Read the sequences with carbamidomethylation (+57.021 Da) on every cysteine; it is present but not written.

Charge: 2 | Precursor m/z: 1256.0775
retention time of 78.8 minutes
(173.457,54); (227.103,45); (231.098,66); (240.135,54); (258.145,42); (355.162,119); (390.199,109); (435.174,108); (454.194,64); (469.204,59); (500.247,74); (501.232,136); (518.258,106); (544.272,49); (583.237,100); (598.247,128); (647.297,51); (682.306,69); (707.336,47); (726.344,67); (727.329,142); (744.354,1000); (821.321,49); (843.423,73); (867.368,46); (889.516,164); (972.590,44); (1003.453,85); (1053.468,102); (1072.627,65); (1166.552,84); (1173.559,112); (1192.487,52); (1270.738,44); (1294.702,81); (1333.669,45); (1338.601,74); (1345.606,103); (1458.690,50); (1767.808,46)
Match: KQEASYCSVLGDGLCVPEQNEK
Match probability: 0.99
Close rivals: none in contention
Mods: only the fixed ones
Molecular formula: C104H167N29O39S2
Theoretical neutral mass: 2510.1417 Da
Backbone bonds with an ion: 12 of 21
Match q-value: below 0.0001
Observed mass: 2510.140 Da
Annotation: 227.10 = int PE, 240.14 = b_2-NH3, 258.15 = y_2-H2O, 355.16 = int PEQ, 390.20 = y_3, 469.20 = int PEQN, 500.25 = y_4-H2O, 501.23 = y_4-NH3, 518.26 = y_4, 544.27 = b_5, 598.25 = int PEQNE, 647.30 = y_5, 707.34 = b_6, 726.34 = y_6-H2O, 727.33 = y_6-NH3, 744.35 = y_6, 843.42 = y_7, 867.37 = b_7, 1003.45 = y_8, 1053.47 = b_9, 1166.55 = b_10, 1173.56 = y_10, 1338.60 = b_12, 1345.61 = y_12, 1458.69 = y_13, 1767.81 = b_16

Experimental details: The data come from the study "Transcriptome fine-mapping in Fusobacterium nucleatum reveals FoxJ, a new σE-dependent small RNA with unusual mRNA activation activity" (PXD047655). The biological source of the sample is Fusobacterium nucleatum subsp. nucleatum ATCC 23726. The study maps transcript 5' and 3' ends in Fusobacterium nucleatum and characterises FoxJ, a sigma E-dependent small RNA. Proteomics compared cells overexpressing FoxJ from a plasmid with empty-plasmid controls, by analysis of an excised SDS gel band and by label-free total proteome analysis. Conditions of this sample: strain: ATCC 23726; material: cells; genome: NZ_CP028109.1. The sample was digested using trypsin. Note that the data were acquired on Orbitrap Fusion with HCD fragmentation.